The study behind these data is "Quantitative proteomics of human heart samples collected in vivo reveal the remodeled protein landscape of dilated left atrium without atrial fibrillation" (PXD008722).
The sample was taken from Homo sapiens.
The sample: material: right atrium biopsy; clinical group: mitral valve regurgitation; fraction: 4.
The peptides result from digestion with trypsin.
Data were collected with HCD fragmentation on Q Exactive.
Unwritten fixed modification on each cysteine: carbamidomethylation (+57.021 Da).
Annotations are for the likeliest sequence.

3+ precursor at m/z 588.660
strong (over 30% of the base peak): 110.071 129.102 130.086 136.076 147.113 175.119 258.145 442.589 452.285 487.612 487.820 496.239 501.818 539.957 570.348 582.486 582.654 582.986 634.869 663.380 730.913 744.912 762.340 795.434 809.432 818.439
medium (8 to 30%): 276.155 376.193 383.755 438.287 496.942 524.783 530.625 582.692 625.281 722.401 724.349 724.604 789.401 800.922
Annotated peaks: y1 = 147.113, y2 = 276.155, y4 = 496.239, y5 = 625.281, y6 = 762.340, b6²⁺ = 383.755, b7²⁺ = 452.285, b8²⁺ = 501.818, b9²⁺ = 570.348, b10²⁺ = 634.869, b11²⁺ = 663.380, b12²⁺ = 744.912, b13²⁺ = 809.432, y1-H2O = 129.102, y1-NH3 = 130.086, y2-H2O = 258.145, y13-H2O²⁺ = 795.434, b13-NH3²⁺ = 800.922, precursor-H2O³⁺ = 582.654, precursor-NH3³⁺ = 582.986, H immonium = 110.071, Y immonium = 136.076
Putative peptide: RRVLLQHVHEGYEK (confidence 99%)
PTMs: none
Molecular formula: C78H126N26O21
Calculated mass: 1762.9591 Da
Bond coverage: 8 of 13
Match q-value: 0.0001
Organism: Homo sapiens
Precursor neutral mass: 1762.958 Da
Residues whose order the peaks leave open: R1-Q6